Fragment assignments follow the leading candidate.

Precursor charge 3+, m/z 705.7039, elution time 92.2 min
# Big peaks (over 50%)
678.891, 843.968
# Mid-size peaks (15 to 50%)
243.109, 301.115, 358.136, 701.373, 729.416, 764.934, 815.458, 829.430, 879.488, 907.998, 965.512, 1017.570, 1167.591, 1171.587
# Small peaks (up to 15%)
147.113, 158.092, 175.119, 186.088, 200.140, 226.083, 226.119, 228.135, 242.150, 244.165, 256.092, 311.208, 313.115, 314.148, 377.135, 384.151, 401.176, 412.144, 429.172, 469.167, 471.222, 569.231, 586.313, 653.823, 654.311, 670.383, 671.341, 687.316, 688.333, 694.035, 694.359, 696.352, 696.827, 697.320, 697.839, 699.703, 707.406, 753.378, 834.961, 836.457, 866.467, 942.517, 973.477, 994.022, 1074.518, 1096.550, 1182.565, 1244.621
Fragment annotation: 175.119 -> y1, 836.457 -> y8, 678.891 -> y13(2+), 729.416 -> y14(2+), 764.934 -> y15(2+), 815.458 -> y16(2+), 843.968 -> y17(2+), 879.488 -> y18(2+), 907.998 -> y19(2+), 965.512 -> y20(2+), 994.022 -> y21(2+), 186.088 -> b2, 301.115 -> b3, 358.136 -> b4, 429.172 -> b5, 670.383 -> y13-NH3(2+), 834.961 -> y17-H2O(2+), 569.231 -> b7-H2O, 158.092 -> a2, 401.176 -> a5, 699.703 -> precursor-H2O(3+)
Ranked matches:
1) (cam)-AGDGAGTATPPVARPTPPTAPR (prob. 0.80)

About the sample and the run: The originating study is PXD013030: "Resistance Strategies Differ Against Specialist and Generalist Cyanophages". Conditions of this sample: organism: Synechococcus; treatment: cyanophage infection. Digest: trypsin. Spectra from Q Exactive, fragmentation method HCD.